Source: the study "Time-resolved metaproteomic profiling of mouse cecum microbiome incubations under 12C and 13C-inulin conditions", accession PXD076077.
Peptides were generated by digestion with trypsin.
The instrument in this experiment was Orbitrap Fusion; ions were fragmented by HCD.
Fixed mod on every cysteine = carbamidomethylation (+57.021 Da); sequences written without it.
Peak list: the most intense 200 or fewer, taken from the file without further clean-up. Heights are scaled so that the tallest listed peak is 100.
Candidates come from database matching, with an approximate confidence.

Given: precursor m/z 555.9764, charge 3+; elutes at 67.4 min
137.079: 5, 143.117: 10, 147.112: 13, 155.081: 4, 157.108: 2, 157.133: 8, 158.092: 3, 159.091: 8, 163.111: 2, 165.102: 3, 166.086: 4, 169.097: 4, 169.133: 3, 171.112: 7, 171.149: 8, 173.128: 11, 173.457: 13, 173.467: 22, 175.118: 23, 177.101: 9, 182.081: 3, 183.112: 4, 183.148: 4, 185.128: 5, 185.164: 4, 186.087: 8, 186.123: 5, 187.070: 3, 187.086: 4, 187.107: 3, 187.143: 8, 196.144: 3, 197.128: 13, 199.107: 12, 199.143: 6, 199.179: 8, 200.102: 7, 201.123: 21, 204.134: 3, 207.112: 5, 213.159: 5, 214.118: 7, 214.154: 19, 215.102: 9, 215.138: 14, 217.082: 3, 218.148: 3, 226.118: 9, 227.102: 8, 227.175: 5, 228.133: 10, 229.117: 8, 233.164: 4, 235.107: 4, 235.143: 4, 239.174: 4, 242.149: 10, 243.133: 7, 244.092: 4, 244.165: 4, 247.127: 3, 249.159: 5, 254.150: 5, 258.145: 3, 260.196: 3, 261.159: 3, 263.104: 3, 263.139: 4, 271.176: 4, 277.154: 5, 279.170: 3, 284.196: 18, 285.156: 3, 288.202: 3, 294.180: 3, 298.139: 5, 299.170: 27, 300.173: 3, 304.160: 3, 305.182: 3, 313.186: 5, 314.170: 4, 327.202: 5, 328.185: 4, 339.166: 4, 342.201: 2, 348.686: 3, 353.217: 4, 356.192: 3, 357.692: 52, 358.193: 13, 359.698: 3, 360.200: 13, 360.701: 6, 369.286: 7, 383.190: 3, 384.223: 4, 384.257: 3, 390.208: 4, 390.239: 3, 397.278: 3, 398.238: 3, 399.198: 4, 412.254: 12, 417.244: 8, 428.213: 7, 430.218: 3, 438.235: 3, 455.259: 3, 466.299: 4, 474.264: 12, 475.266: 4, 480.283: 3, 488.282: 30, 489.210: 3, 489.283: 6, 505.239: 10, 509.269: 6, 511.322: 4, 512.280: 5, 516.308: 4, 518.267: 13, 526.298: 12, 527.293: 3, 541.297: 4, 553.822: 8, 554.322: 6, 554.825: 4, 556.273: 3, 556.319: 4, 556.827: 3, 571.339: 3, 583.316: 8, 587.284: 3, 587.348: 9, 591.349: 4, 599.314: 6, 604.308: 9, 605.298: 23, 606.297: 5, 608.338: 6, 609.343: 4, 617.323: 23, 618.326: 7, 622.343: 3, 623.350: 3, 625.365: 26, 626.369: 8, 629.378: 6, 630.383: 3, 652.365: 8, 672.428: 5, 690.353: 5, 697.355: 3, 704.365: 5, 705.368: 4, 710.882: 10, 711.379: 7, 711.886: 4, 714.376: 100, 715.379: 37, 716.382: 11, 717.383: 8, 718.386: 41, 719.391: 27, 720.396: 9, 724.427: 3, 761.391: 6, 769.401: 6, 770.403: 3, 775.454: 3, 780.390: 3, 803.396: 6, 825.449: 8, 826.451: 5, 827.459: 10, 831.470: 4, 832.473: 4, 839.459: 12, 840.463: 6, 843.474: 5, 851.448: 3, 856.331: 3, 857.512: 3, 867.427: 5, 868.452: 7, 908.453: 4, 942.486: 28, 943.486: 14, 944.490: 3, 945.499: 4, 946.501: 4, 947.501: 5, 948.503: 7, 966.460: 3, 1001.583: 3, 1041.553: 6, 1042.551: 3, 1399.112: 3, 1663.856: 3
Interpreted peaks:
175.118	y1
304.160	y2
417.244	y3
488.282	y4
617.323	y5
714.376	y6
357.692	y6 2+
827.459	y7
942.486	y8
1041.553	y9
171.112	b2
299.170	b3
412.254	b4
526.298	b5
625.365	b6
724.427	b7
839.459	b8
157.108	y1-H2O
158.092	y1-NH3
599.314	y5-H2O
697.355	y6-NH3
348.686	y6-H2O 2+
512.280	y9-H2O 2+
509.269	b5-NH3
608.338	b6-NH3
143.117	a2
271.176	a3
384.257	a4
298.139	int(PEA)
313.186	int(AQI)
314.170	int(VVD)
327.202	int(INV)
328.185	int(VDL)
356.192	int(QIN)
428.213	int(NVVD)
455.259	int(QINV)
300.173	b3 13C
358.193	y6 2+ 13C
489.283	y4 13C
609.343	b6-NH3 13C
618.326	y5 13C
626.369	b6 13C
715.379	y6 13C
716.382	y6 13C2
717.383	y6 13C3
840.463	b8 13C
943.486	y8 13C
944.490	y8 13C2
945.499	y8 13C3
1042.551	y9 13C
Suggested sequence: VAQINVVDLPEALER
Reliability: 99%
Other candidates: -
Mods: none
Precursor error: -1.4 ppm
Matched intensity: 39%
Observed mass: 1664.907 Da
Residues whose order the peaks leave open: V1-A2